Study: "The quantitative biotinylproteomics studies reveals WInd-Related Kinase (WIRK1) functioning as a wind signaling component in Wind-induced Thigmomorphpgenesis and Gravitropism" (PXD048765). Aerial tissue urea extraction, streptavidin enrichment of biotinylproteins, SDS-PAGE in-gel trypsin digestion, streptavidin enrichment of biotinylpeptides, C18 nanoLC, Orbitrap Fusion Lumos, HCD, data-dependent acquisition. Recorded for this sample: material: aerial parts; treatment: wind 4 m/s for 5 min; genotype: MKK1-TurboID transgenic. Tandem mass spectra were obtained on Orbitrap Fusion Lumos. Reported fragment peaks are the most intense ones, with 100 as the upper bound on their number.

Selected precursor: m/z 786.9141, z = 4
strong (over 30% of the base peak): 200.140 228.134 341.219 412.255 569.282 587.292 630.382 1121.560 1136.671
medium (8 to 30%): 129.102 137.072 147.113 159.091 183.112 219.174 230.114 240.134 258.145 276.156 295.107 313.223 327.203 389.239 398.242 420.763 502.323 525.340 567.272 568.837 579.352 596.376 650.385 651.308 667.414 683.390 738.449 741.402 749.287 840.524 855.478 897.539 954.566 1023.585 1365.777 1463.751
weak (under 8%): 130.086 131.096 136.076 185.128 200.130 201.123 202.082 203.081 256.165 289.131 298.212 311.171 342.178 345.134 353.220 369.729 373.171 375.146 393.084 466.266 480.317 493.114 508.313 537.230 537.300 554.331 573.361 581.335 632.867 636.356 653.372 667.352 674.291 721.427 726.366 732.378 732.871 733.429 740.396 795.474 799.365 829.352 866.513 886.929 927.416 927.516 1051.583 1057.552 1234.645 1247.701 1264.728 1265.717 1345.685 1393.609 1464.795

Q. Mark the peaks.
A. y1 +K = 147.113; y2 +E = 276.156; y3 +L = 389.239; y4 +L = 502.323; y5 +A = 573.361; y6 +G = 630.382; y8 +PL = 840.524; y8²⁺ = 420.763; y9 +G = 897.539; y10 +G = 954.566; y11 +S[+79.9663] = 1121.560; y12 +L = 1234.645; y14 +TQ = 1463.751; y14²⁺ = 732.378; b2 +NL = 228.134; b3 +L = 341.219; b4 +A = 412.255; b5 +L = 525.340; b6 +A = 596.376; b7 +A = 667.414; b8 +A = 738.449; b9 +G = 795.474; b10 +A = 866.513; y1-H2O = 129.102; y1-NH3 = 130.086; y2-H2O = 258.145; y11-H3PO4 = 1023.585; y12-H3PO4 = 1136.671; y12-H3PO4²⁺ = 568.837; y13-H3PO4 = 1264.728; y13-NH3 = 1345.685; y13-H3PO4²⁺ = 632.867; y14-H3PO4 = 1365.777; y14-H3PO4²⁺ = 683.390; b5-NH3 = 508.313; b6-NH3 = 579.352; b7-NH3 = 650.385; b8-NH3 = 721.427; a2 = 200.140; a3 = 313.223; internal SL-H2O = 183.112; internal LA = 185.128; internal SL = 201.123; internal NS = 202.082; internal TQ = 230.114; internal ALA = 256.165; internal LLA = 298.212; internal ALAA = 327.203; y14²⁺ iso1 = 732.871; y13-H3PO4 iso1 = 1265.717

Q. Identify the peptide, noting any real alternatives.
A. NLLALAAAGANSGGSNSLVTQLS[+79.9663]GGPLGALLEK - almost certain